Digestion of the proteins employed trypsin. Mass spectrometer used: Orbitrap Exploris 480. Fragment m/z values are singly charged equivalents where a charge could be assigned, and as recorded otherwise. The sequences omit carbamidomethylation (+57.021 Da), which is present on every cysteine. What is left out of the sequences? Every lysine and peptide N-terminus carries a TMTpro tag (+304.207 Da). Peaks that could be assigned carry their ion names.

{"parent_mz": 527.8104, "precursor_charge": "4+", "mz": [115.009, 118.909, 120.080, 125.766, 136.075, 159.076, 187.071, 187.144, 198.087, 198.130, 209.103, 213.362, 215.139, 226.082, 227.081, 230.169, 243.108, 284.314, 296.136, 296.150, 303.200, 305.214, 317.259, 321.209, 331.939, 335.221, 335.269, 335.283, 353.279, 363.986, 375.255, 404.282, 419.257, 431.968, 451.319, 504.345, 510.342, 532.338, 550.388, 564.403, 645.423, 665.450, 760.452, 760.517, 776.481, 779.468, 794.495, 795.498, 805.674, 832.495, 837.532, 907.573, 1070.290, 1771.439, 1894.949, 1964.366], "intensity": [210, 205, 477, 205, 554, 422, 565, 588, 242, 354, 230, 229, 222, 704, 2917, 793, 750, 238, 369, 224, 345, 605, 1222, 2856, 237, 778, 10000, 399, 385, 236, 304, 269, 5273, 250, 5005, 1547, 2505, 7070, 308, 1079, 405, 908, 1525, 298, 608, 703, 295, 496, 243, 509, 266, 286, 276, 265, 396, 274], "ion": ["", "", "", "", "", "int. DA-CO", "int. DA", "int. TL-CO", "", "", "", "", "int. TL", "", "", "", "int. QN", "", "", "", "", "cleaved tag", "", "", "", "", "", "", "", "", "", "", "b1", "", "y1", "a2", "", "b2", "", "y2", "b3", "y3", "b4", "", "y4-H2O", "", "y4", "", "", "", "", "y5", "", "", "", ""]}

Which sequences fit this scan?
NLIDAQNQIETLK
Confidence: secure

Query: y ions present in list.
y1, y2, y3, y4 and y5.

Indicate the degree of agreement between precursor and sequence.
Theory gives m/z 527.8106; the error is then -0.4 ppm.

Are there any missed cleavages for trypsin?
Zero missed sites.